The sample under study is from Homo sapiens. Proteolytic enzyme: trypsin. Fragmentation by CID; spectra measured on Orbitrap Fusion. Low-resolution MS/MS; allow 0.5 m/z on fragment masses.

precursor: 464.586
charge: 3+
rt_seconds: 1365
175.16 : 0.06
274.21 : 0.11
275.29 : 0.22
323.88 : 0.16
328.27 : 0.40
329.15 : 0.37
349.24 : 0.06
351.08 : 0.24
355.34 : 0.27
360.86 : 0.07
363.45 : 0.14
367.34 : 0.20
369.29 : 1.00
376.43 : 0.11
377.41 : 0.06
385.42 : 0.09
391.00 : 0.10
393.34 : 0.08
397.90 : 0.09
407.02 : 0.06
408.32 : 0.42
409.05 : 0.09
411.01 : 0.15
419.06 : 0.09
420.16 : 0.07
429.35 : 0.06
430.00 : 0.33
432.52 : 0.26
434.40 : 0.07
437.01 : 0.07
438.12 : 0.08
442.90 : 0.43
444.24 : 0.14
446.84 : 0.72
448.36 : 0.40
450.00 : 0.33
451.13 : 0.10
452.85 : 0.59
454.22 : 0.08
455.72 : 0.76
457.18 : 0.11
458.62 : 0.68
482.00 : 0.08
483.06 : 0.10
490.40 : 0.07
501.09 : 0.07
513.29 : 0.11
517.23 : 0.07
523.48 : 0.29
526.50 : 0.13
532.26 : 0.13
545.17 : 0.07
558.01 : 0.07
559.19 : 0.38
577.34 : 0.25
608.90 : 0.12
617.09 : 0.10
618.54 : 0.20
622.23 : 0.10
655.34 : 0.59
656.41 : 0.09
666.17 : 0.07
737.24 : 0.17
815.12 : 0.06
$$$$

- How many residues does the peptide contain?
  Residue count: 11.

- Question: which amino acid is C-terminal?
  Arginine, R.

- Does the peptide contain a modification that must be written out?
  The answer is yes: a TMT 6/10/11-plex tag on the N-terminus and carbamidomethylation on C4.

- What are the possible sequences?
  {"[TMT6plex]-HPLC[Carbamidomethyl]PGASPAR": "95%"}

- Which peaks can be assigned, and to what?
  b4^2+ at 369.29, precursor-H2O^3+ at 458.62, y7 at 655.34, y8^2+ at 408.32, y7^2+ at 328.27, y4 at 430.00, b3 at 577.34, b1 at 367.34, b4 at 737.24, y10^2+ at 513.29, y7 13C at 656.41, b7^2+ at 482.00, y5 at 501.09, y1 at 175.16

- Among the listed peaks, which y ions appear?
  y1, y4, y5, y7, y8 and y10.